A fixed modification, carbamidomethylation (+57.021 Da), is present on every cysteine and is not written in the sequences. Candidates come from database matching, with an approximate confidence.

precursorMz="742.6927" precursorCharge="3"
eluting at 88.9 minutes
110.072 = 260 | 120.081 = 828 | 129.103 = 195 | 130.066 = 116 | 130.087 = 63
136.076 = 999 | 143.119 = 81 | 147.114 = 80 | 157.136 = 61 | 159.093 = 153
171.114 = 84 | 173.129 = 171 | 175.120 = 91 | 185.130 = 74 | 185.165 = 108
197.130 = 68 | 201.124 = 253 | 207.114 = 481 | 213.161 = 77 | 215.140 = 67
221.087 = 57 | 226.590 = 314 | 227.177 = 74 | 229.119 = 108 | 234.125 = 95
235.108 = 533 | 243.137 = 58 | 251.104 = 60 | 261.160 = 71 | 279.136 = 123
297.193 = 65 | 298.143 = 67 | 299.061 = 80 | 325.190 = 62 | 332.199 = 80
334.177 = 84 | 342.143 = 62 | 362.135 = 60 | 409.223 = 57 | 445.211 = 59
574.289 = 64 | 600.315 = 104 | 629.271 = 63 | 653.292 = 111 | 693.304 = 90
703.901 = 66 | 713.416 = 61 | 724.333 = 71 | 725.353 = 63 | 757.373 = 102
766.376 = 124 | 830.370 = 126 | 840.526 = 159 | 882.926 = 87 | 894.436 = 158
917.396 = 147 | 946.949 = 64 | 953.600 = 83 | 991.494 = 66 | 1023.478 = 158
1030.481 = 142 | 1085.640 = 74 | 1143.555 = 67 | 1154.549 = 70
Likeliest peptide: YAVESYLEQILSHGFFHAD (0.99)
PTMs: none
Monoisotopic mass: 2225.0429 Da
Bond coverage: 9 of 18
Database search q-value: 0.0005
Peptide ends: one end was not made by the enzyme
Residues the ladder does not order: Y1-A2, E4-Y6, L7-Q9, G14-F16, H17-D19
Fragment matches: 342.143 y(3), 693.304 y(6), 830.370 y(7), 917.396 y(8), 1030.481 y(9), 1143.555 y(10), 757.373 y(13)²⁺, 946.949 y(16)²⁺, 235.108 b(2), 334.177 b(3), 1023.478 y(18)-NH3²⁺, 445.211 b(4)-H2O, 207.114 a(2), 143.119 int. AV-CO, 171.114 int. AV, 173.129 int. LS-CO, 201.124 int. LS, 215.140 int. LE-CO, 227.177 int. IL, 229.119 int. VE, 243.137 int. LE, 251.104 int. SY, 110.072 H immonium, 120.081 F immonium, 136.076 Y immonium

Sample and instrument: The sample was taken from Arabidopsis thaliana. Experimental condition: strain: Col-0; genotype: wild type; treatment: 15N metabolic labelling. The protease used was trypsin. For these measurements the instrument was Orbitrap Exploris 240 and fragmentation was done by HCD.